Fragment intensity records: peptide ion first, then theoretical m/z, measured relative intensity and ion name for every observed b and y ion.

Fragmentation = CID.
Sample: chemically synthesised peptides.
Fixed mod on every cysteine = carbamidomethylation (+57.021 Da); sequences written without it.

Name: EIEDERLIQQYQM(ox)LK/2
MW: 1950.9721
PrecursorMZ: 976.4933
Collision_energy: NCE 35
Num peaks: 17
668.8739 143 y10(2+)
698.3542 143 y5
733.3952 999 y11(2+)
772.3472 143 b6
790.9087 214 y12(2+)
826.4128 143 y6
846.8985 214 b13(2+)
885.4312 71 b7
903.4406 71 b14(2+)
911.9720 143 y14(2+)
954.4713 214 y7
998.5153 357 b8
1126.5739 357 b9
1180.6394 71 y9
1254.6324 285 b10
1417.6958 214 b11
1545.7544 214 b12

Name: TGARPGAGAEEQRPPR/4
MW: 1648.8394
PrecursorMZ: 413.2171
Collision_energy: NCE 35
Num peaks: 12
159.0764 20 b2
306.1666 10 b7(2+)
327.1957 80 y5(2+)
391.7170 20 y6(2+)
422.2180 10 y12(3+)
456.2383 40 y7(2+)
474.2516 50 y13(3+)
497.9307 20 y14(3+)
516.9379 999 y15(3+)
520.2676 40 y9(2+)
525.3256 10 y4
632.8233 20 y12(2+)

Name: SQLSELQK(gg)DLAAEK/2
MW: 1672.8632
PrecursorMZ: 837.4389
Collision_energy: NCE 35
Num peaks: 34
276.1554 140 y2
329.1819 130 b3
347.1925 440 y3
416.2140 40 b4
418.2296 370 y4
444.7429 10 y7(2+)
508.7722 80 y8(2+)
514.7722 30 b8(2+)
531.3137 420 y5
545.2566 120 b5
565.3142 60 y9(2+)
572.2856 10 b9(2+)
629.8355 60 y10(2+)
646.3406 589 y6
658.3406 200 b6
664.3463 40 b11(2+)
673.3515 460 y11(2+)
699.8648 20 b12(2+)
729.8936 999 y12(2+)
764.3861 30 b13(2+)
786.3992 200 b7
793.9229 50 y13(2+)
888.4785 579 y7
1016.5371 539 y8
1028.5371 240 b8
1129.6212 629 y9
1143.5641 270 b9
1256.6481 250 b10
1258.6637 330 y10
1327.6852 370 b11
1345.6958 589 y11
1398.7223 200 b12
1458.7799 200 y12
1527.7649 170 b13

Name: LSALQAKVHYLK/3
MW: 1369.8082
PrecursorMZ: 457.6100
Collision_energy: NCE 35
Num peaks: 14
147.1128 10 y1
201.1234 80 b2
423.2602 30 y3
429.7634 40 y7(2+)
474.7849 10 b9(2+)
493.7927 50 y8(2+)
550.3348 100 y9(2+)
556.3166 20 b10(2+)
560.3191 20 y4
584.3402 10 b6
585.8533 999 y10(2+)
612.8586 20 b11(2+)
629.3693 589 y11(2+)
659.3875 10 y5

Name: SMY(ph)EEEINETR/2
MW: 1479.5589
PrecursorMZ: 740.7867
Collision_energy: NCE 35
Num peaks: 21
219.0798 20 b2
276.1666 180 y2
381.1931 30 y6(2+)
405.2092 150 y3
462.1094 260 b3
510.2356 20 y8(2+)
519.2521 999 y4
591.1520 240 b4
631.7505 260 y9(2+)
632.3362 529 y5
697.2707 310 y10(2+)
720.1946 330 b5
761.3788 539 y6
849.2372 340 b6
890.4214 330 y7
962.3213 440 b7
1019.4640 400 y8
1076.3643 110 b8
1205.4069 110 b9
1262.4937 450 y9
1306.4545 70 b10